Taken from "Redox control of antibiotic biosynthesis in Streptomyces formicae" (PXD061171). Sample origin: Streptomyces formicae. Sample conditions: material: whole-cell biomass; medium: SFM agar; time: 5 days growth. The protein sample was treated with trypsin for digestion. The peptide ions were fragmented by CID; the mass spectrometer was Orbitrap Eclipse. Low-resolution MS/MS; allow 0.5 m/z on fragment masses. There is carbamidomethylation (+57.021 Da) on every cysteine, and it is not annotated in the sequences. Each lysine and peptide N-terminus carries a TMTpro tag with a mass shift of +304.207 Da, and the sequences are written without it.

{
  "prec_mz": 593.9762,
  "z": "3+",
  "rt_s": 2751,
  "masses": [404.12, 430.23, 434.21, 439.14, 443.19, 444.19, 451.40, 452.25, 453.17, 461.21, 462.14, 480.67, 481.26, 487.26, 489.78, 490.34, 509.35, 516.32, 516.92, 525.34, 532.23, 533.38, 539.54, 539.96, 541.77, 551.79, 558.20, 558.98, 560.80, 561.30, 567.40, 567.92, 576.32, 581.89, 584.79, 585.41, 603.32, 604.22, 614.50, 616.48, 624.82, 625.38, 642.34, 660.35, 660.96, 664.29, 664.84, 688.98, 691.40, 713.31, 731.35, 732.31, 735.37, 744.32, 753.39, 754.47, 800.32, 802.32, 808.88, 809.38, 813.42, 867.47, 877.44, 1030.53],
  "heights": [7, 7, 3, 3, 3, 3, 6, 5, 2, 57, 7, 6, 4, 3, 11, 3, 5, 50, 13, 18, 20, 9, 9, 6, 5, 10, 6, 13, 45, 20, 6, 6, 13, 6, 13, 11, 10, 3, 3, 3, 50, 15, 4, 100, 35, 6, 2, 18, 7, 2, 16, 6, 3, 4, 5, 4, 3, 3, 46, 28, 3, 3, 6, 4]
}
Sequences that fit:
- TEGVSVTAAGAAGNDR | 99%
Modified residues: only the fixed ones
Formula: C66[13C]7H123N21[15N]2O28
Monoisotopic mass: 1778.9083 Da
Share of listed intensity explained: 57%
Cleavages seen: 9 of 15
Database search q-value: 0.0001
From protein: WD40 domain protein beta Propeller (KY5_5701, A0A291QG87)
Protein's organism: Streptomyces formicae
Precursor neutral mass: 1778.907 Da
Peaks accounted for:
| m/z | ion |
|---|---|
| 404.12 | y3 |
| 461.21 | y4 |
| 462.14 | y4+i |
| 489.78 | b7(2+) |
| 516.32 | b8-H2O(2+) |
| 525.34 | b8(2+) |
| 532.23 | y5 |
| 533.38 | y5+i |
| 551.79 | b9-H2O(2+) |
| 560.80 | b9(2+) |
| 603.32 | y6 |
| 604.22 | y6+i |
| 624.82 | b11(2+) |
| 642.34 | y7-H2O |
| 660.35 | y7 |
| 688.98 | b13(2+) |
| 691.40 | b4 |
| 731.35 | y8 |
| 732.31 | y8+i |
| 802.32 | y9 |
| 877.44 | b6 |